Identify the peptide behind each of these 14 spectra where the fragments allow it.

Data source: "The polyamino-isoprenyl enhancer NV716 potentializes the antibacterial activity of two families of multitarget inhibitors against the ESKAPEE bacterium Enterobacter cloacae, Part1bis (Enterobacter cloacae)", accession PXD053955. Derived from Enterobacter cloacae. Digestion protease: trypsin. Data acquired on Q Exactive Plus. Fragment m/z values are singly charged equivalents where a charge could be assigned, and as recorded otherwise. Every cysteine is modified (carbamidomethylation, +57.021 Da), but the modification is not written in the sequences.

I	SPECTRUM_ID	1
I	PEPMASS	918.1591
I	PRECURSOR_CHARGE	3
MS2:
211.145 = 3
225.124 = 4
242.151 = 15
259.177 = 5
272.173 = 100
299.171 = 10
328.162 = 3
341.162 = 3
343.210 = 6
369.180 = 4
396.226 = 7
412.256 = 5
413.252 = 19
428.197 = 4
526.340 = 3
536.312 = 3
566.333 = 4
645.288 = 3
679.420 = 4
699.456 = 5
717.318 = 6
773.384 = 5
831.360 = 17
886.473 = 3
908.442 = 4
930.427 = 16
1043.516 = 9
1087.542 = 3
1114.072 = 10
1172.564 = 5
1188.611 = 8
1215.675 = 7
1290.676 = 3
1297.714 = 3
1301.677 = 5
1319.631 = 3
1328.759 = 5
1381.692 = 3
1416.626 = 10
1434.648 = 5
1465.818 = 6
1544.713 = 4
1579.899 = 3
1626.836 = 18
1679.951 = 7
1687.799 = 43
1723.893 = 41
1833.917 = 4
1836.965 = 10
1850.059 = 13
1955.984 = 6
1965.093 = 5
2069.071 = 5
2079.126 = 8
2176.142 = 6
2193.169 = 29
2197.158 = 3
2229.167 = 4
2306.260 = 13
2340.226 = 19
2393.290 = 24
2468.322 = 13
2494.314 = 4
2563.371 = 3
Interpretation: IQK[Carbamyl]LGLQIKPGVDFEIVNNESDPR 90%
Assignments: 272.173 = y2; 717.318 = y6; 831.360 = y7; 930.427 = y8; 1043.516 = y9; 1172.564 = y10; 1319.631 = y11; 1434.648 = y12; 1687.799 = y15; 908.442 = y16++; 1114.072 = y20++; 2340.226 = y21; 242.151 = b2; 413.252 = b3; 526.340 = b4; 1416.626 = y12-H2O; 2494.314 = y22-NH3; 225.124 = b2-NH3; 396.226 = b3-NH3; 566.333 = b5-NH3; 679.420 = b6-NH3; 299.171 = internal GLQ; 328.162 = internal VNN; 369.180 = internal PGVD; 412.256 = internal LGLQ; 645.288 = internal PGVDFE

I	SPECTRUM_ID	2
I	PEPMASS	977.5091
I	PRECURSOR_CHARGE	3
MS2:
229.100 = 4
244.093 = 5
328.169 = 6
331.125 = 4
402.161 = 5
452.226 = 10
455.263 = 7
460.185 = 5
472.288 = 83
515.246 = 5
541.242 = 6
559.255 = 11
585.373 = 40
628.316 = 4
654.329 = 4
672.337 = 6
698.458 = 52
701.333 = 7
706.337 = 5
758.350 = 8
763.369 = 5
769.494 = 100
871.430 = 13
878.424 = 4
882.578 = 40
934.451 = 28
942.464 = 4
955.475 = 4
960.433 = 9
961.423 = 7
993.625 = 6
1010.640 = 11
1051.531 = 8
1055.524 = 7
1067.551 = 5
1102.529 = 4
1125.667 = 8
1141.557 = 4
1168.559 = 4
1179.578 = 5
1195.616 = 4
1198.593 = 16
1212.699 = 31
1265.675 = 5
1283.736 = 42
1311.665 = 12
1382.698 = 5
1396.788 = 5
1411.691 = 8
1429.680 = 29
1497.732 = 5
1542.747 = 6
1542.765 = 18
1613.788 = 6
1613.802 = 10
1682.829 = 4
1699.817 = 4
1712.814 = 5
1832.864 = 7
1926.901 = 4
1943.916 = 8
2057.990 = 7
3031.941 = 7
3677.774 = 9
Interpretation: unidentified

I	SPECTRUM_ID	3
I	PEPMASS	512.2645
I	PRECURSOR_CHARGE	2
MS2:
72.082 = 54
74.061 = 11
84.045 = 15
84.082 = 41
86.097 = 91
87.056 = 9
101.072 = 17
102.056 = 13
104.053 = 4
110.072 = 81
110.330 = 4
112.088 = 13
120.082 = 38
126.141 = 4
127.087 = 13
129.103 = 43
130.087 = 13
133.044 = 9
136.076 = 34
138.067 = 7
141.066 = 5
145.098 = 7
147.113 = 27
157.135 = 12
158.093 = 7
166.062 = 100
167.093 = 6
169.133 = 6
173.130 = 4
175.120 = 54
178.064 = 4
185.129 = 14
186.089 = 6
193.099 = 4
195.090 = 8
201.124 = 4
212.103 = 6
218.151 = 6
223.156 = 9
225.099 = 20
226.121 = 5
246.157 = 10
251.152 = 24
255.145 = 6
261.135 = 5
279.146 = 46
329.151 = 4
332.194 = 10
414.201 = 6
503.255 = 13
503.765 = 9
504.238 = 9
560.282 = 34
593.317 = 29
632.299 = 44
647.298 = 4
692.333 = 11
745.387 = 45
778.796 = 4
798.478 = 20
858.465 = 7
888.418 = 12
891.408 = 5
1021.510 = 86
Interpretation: [Formyl]-HIIGQDNAK 90%
Assignments: 147.113 = y1; 218.151 = y2; 332.194 = y3; 632.299 = y6; 745.387 = y7; 858.465 = y8; 166.062 = b1; 279.146 = b2; 692.333 = b6; 129.103 = y1-H2O; 130.087 = y1-NH3; 201.124 = y2-NH3; 261.135 = b2-H2O; 560.282 = b5-NH3; 138.067 = a1; 251.152 = a2; 503.255 = prec-H2O++; 158.093 = internal GQ-CO; 186.089 = internal GQ; 414.201 = internal IGQD; 84.045 = immonium Q-NH3; 84.082 = immonium K-NH3; 86.097 = immonium L/I; 87.056 = immonium N; 101.072 = immonium Q; 110.072 = immonium H

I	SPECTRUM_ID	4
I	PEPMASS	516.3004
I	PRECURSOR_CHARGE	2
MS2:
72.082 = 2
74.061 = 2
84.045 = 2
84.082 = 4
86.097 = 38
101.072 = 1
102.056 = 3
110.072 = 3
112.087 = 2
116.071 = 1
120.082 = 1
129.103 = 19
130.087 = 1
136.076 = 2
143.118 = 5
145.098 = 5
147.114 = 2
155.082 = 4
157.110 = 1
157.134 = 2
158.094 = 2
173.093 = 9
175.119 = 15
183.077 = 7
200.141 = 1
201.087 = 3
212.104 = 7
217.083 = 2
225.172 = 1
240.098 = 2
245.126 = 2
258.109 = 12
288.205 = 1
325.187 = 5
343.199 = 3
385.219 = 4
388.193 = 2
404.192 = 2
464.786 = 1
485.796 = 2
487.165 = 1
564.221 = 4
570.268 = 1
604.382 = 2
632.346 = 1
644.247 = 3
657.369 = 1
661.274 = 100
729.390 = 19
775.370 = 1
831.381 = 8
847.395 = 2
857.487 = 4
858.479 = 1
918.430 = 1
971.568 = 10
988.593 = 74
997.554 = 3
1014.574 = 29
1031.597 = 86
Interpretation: RLDK[Carbamyl]TLSR 35%; another sequence or form 65%
Assignments: 175.119 = y1; 385.219 = b3; 657.369 = b5; 857.487 = b7; 157.110 = y1-H2O; 158.094 = y1-NH3; 245.126 = y2-NH3; 858.479 = y7-NH3; 1031.597 = prec; 74.061 = immonium T; 86.097 = immonium L/I; 112.087 = immonium R-NH3

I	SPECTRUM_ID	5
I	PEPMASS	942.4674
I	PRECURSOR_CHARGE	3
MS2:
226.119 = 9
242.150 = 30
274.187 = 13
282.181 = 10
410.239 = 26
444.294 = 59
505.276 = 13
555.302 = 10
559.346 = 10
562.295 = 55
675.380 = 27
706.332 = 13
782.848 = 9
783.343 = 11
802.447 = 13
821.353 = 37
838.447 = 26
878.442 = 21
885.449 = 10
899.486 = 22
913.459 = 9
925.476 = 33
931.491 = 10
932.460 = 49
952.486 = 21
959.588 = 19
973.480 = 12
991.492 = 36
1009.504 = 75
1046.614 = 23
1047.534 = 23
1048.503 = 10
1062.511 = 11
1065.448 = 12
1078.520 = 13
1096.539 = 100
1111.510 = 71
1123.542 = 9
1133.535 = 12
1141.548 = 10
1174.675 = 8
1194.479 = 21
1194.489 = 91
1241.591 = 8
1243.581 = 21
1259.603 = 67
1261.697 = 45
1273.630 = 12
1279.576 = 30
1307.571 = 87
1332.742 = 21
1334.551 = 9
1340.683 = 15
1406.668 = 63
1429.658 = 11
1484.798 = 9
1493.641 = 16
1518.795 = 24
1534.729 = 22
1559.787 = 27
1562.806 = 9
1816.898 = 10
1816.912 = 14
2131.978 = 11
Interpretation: PGWVEHDPM[Oxidation]EIWASQSSTLVEVLAK 90%
Assignments: 559.346 = y5; 959.588 = y9; 1046.614 = y10; 1174.675 = y11; 1261.697 = y12; 1332.742 = y13; 1518.795 = y14; 706.332 = b6; 821.353 = b7; 1065.448 = b9; 1194.489 = b10; 1307.571 = b11; 1493.641 = b12; 782.848 = b13++; 1243.581 = b11-CH4SO; 1429.658 = b12-CH4SO; 1279.576 = a11; 783.343 = b13++ isotope
Probable co-eluting peptide: LQMTVYTTAPALQFYSGNYLGGTTAR [z=3] - 242.150 = b2; 505.276 = y5; 562.295 = y6; 675.380 = y7; 838.447 = y8; 952.486 = y9; 1009.504 = b9; 1096.539 = y11; 1259.603 = y12; 1406.668 = y13; 1534.729 = y14

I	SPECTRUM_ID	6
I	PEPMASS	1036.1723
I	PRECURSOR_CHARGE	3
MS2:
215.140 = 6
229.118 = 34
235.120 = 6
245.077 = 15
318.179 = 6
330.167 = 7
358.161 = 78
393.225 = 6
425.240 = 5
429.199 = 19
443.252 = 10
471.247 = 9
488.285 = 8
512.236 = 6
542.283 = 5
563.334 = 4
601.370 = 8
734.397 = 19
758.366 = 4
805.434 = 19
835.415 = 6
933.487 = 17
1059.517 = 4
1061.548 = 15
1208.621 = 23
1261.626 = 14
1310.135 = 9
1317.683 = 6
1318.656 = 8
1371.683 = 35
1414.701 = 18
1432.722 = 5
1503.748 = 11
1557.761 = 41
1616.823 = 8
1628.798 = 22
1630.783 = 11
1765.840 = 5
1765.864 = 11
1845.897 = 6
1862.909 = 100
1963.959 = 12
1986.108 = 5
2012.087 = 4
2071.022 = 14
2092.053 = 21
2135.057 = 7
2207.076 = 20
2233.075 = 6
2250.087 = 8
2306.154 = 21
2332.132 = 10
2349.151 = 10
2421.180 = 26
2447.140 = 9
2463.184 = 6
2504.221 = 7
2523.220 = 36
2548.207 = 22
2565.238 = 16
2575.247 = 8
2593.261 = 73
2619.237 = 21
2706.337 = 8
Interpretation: IDEIATDVDK[Carbamyl]TPHAWYFQQAGNGIFAR 90%
Assignments: 393.225 = y3; 563.334 = y5; 734.397 = y7; 805.434 = y8; 933.487 = y9; 1061.548 = y10; 1208.621 = y11; 1371.683 = y12; 1557.761 = y13; 1628.798 = y14; 1765.864 = y15; 1862.909 = y16; 1963.959 = y17; 2135.057 = y18; 2250.087 = y19; 2349.151 = y20; 2565.238 = y22; 229.118 = b2; 358.161 = b3; 471.247 = b4; 542.283 = b5; 1845.897 = y16-NH3; 1059.517 = y18-NH3++; 2233.075 = y19-NH3; 2332.132 = y20-NH3; 2447.140 = y21-NH3; 2548.207 = y22-NH3; 2619.237 = y23-NH3; 1310.135 = y23-NH3++; 330.167 = a3; 443.252 = a4; 235.120 = internal PH; 245.077 = internal DE; 318.179 = internal GIF; 429.199 = internal DEIA

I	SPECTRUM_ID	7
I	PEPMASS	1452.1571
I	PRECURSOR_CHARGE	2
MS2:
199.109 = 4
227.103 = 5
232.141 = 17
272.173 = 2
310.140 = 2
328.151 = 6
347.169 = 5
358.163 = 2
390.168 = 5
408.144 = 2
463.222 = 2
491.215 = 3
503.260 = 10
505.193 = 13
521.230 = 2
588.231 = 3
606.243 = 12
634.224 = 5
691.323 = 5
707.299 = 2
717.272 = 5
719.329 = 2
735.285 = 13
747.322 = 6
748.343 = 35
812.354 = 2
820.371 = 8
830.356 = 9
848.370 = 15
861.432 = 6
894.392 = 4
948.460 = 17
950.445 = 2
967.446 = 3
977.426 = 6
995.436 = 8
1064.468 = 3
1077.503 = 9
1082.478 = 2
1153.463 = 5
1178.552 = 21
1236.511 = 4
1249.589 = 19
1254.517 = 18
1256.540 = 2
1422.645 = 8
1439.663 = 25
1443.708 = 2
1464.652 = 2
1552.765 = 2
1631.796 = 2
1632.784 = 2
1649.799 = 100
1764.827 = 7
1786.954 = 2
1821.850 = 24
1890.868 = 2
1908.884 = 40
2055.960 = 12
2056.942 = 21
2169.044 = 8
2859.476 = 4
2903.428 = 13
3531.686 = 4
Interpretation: TPEYDELFSGDPIW[Trp->Kynurenin]ATESIGGMGVDGR 90%
Assignments: 232.141 = y2; 347.169 = y3; 503.260 = y5; 691.323 = y7; 748.343 = y8; 861.432 = y9; 948.460 = y10; 1077.503 = y11; 1178.552 = y12; 1249.589 = y13; 1439.663 = y14; 1649.799 = y16; 1764.827 = y17; 1821.850 = y18; 1908.884 = y19; 2055.960 = y20; 2169.044 = y21; 199.109 = b2; 328.151 = b3; 491.215 = b4; 606.243 = b5; 735.285 = b6; 848.370 = b7; 995.436 = b8; 1082.478 = b9; 1254.517 = b11; 1464.652 = b13; 1422.645 = y14-NH3; 1631.796 = y16-H2O; 1632.784 = y16-NH3; 1890.868 = y19-H2O; 310.140 = b3-H2O; 588.231 = b5-H2O; 717.272 = b6-H2O; 830.356 = b7-H2O; 977.426 = b8-H2O; 1064.468 = b9-H2O; 1236.511 = b11-H2O; 463.222 = a4; 820.371 = a7; 967.446 = a8; 227.103 = internal PE; 358.163 = internal DEL; 390.168 = internal PEY; 408.144 = internal EYD; 505.193 = internal PEYD; 521.230 = internal YDEL; 747.322 = internal PEYDEL

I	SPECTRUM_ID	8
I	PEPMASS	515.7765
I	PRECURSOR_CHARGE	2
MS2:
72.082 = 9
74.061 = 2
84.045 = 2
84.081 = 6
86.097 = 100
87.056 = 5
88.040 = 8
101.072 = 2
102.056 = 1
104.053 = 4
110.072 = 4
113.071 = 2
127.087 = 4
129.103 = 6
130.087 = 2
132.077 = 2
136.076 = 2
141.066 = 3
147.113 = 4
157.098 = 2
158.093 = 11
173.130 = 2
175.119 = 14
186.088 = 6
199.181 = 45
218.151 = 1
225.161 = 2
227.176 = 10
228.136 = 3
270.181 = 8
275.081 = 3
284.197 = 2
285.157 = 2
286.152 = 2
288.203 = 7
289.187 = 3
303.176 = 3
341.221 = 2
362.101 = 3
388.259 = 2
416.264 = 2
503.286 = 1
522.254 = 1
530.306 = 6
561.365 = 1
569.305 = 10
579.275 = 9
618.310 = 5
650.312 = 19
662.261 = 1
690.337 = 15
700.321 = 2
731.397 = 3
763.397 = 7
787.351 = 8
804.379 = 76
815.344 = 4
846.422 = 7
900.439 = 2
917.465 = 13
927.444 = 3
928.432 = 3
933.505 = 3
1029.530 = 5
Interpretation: IINCNLQR 99%
Assignments: 175.119 = y1; 303.176 = y2; 416.264 = y3; 530.306 = y4; 690.337 = y5; 804.379 = y6; 917.465 = y7; 227.176 = b2; 341.221 = b3; 158.093 = y1-NH3; 286.152 = y2-NH3; 787.351 = y6-NH3; 900.439 = y7-NH3; 199.181 = a2; 228.136 = internal IN; 275.081 = internal NC; 84.045 = immonium Q-NH3; 86.097 = immonium L/I; 87.056 = immonium N; 101.072 = immonium Q

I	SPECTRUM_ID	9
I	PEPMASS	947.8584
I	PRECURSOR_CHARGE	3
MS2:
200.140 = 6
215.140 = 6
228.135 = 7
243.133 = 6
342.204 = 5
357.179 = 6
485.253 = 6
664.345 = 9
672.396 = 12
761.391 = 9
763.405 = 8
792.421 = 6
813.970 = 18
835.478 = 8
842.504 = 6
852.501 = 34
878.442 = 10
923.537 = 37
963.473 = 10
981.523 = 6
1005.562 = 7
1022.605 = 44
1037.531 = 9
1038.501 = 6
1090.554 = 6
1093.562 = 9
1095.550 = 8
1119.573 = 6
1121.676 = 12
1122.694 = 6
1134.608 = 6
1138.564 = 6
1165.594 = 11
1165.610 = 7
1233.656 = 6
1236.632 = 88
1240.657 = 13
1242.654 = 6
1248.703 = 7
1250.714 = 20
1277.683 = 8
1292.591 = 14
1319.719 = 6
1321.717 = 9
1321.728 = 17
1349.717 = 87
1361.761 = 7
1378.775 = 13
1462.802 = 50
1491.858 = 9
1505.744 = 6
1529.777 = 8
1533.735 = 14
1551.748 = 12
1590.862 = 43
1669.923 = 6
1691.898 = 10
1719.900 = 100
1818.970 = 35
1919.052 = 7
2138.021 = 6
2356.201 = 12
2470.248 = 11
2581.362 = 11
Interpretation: VVWHNRPFEAIIQEVVAGGHDLLLK selected as M+1 99%
Assignments: 852.501 = y8; 923.537 = y9; 1022.605 = y10; 1121.676 = y11; 1250.714 = y12; 1378.775 = y13; 1491.858 = y14; 1321.717 = y23++; 1165.594 = b9; 1236.632 = b10; 1349.717 = b11; 1462.802 = b12; 1590.862 = b13; 1719.900 = b14; 1818.970 = b15; 2581.362 = b23; 835.478 = y8-NH3; 1691.898 = a14; 228.135 = internal VAG; 342.204 = internal DLL; 357.179 = internal QEV

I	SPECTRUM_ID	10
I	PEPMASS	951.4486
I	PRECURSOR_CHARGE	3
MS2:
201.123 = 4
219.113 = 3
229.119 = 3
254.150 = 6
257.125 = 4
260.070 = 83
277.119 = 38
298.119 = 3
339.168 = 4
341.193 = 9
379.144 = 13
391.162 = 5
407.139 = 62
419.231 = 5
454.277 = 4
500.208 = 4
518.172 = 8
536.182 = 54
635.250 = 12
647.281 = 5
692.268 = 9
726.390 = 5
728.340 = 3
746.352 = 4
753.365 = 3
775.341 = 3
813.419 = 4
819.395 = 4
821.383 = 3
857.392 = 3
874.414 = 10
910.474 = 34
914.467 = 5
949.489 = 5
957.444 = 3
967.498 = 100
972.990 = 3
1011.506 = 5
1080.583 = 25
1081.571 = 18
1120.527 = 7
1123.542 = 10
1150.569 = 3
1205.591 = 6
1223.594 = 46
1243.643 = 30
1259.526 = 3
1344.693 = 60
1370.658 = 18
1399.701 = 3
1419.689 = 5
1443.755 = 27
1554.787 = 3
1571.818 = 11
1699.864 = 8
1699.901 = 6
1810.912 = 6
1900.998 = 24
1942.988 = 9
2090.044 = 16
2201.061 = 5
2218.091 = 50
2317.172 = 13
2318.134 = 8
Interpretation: [Formyl]-CAFEVGAFDQGAQVTYLGPSGSQIGHK 85%; another sequence or form 15%
Assignments: 341.193 = y3; 454.277 = y4; 726.390 = y7; 813.419 = y8; 910.474 = y9; 967.498 = y10; 1080.583 = y11; 1243.643 = y12; 1344.693 = y13; 1443.755 = y14; 1571.818 = y15; 1699.864 = y17; 914.467 = y18++; 2090.044 = y20; 2218.091 = y22; 2317.172 = y23; 1223.594 = y24++; 260.070 = b2; 407.139 = b3; 536.182 = b4; 635.250 = b5; 692.268 = b6; 949.489 = y10-H2O; 1554.787 = y15-NH3; 1810.912 = y18-NH3; 2201.061 = y22-NH3; 1150.569 = y23-NH3++; 518.172 = b4-H2O; 379.144 = a3; 201.123 = internal VT; 219.113 = internal AF; 229.119 = internal EV; 257.125 = internal QGA; 277.119 = internal FE; 391.162 = internal FDQ

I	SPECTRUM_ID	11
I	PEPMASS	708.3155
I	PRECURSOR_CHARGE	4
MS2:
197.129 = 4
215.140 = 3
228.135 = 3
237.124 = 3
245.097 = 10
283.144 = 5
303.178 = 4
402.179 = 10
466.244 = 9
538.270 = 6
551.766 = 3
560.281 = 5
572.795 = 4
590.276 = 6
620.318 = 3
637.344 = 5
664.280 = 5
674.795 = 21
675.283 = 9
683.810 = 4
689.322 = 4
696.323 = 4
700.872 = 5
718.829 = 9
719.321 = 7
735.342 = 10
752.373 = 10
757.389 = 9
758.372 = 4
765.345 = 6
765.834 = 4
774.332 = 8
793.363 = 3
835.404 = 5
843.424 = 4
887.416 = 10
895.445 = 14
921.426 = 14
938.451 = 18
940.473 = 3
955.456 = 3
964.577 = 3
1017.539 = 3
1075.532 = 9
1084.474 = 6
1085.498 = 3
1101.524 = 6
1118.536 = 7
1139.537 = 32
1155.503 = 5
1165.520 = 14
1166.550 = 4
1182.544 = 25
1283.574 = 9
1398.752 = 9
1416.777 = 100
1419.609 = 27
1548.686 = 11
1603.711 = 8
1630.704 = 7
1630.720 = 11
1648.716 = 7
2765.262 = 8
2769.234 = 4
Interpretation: YTHFDAGTHGFNAQTPM[Oxidation]WDK[Carbamyl]YQR 90%
Assignments: 303.178 = y2; 466.244 = y3; 637.344 = y4; 752.373 = y5; 938.451 = y6; 1085.498 = y7; 1182.544 = y8; 1283.574 = y9; 402.179 = b3; 664.280 = b5; 674.795 = b12++; 1419.609 = b13; 774.332 = b14++; 1648.716 = b15; 620.318 = y4-NH3; 735.342 = y5-NH3; 921.426 = y6-NH3; 1118.536 = y8-CH4SO; 1165.520 = y8-NH3; 765.345 = b14-H2O++; 765.834 = b14-NH3++; 1630.704 = b15-H2O; 237.124 = a2

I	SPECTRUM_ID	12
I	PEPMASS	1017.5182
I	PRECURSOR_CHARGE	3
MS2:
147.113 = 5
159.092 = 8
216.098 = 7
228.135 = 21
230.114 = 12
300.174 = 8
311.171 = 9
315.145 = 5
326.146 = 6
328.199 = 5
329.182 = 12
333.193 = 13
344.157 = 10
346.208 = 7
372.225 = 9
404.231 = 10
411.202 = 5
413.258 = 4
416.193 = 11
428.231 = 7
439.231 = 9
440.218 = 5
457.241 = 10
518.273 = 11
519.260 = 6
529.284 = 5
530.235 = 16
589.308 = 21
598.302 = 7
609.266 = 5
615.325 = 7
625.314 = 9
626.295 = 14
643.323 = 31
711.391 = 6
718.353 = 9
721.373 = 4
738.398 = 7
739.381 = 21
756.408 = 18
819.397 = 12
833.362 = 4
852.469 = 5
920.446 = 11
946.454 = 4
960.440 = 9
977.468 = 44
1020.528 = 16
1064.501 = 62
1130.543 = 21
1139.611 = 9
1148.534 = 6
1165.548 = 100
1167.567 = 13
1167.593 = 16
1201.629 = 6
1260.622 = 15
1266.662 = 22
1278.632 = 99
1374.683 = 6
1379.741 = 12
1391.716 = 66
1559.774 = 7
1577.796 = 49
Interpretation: VALQQTHNQFVLIADLQ[Deamidated]GLTDNGSNPQK 65%; VALQQTHNQFVLIADLQGLTDNGSNPQK selected as M+1 20%; another sequence or form 15%
Assignments under the best match: 147.113 = y1; 372.225 = y3; 960.440 = y9; 1130.543 = y11; 1020.528 = b9; 1167.593 = b10; 1266.662 = b11; 1379.741 = b12

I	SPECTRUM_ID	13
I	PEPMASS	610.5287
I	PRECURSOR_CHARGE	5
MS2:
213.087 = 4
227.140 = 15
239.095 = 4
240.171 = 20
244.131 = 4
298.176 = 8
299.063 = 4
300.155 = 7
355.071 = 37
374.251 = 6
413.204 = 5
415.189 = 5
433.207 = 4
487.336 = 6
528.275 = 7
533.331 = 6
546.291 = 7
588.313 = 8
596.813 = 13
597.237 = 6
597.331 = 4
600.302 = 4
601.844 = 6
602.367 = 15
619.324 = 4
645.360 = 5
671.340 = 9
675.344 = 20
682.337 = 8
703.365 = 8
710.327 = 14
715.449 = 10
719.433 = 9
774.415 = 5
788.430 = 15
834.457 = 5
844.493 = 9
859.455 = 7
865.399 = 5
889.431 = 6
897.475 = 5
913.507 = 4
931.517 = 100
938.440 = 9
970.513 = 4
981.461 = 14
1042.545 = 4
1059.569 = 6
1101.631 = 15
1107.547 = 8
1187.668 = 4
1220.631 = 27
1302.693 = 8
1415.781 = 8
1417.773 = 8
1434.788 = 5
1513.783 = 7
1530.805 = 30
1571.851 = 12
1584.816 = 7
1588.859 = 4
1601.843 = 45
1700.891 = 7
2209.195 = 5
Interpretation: VAHECILDIRPLK[Carbamyl]EETGISELDIAKR 85%; another sequence or form 15%
Assignments: 374.251 = y3; 487.336 = y4; 602.367 = y5; 715.449 = y6; 844.493 = y7; 931.517 = y8; 1101.631 = y10; 601.844 = y11++; 597.237 = b5; 710.327 = b6; 938.440 = b8; 1417.773 = b12; 1588.859 = b13; 859.455 = b14++; 1059.569 = b18++; 913.507 = y8-H2O; 2209.195 = y19-NH3; 1571.851 = b13-NH3; 1700.891 = b14-NH3; 682.337 = a6; 300.155 = internal DIA

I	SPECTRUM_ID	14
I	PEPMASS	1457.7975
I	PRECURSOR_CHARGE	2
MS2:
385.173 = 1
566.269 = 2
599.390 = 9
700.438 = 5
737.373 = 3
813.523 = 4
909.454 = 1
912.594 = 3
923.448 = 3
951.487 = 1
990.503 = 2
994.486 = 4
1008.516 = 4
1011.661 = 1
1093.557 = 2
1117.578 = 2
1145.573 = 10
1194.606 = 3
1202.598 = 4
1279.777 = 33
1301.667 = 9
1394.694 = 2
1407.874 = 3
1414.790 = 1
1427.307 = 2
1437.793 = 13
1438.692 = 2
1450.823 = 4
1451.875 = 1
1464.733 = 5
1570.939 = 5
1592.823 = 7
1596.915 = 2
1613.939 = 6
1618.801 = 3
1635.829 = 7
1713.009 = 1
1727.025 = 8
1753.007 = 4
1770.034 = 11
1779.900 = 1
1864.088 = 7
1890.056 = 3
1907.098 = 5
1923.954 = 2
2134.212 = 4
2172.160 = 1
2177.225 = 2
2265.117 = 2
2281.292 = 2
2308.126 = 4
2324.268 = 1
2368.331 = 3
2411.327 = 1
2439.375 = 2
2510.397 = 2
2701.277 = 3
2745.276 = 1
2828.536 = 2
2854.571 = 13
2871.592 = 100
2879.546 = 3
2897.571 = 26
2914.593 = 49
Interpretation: FTIAASFGNVHGVYK[Carbamyl]PGNVVLTPTILR 90%
Assignments: 599.390 = y5; 700.438 = y6; 813.523 = y7; 912.594 = y8; 1011.661 = y9; 1279.777 = y12; 1613.939 = y14; 1713.009 = y15; 1770.034 = y16; 1907.098 = y17; 2177.225 = y20; 2411.327 = y22; 909.454 = b9; 1008.516 = b10; 1145.573 = b11; 1202.598 = b12; 1301.667 = b13; 1464.733 = b14; 1635.829 = b15; 1596.915 = y14-NH3; 1753.007 = y16-NH3; 1890.056 = y17-NH3; 990.503 = b10-H2O; 1618.801 = b15-NH3; 1117.578 = a11; 2914.593 = prec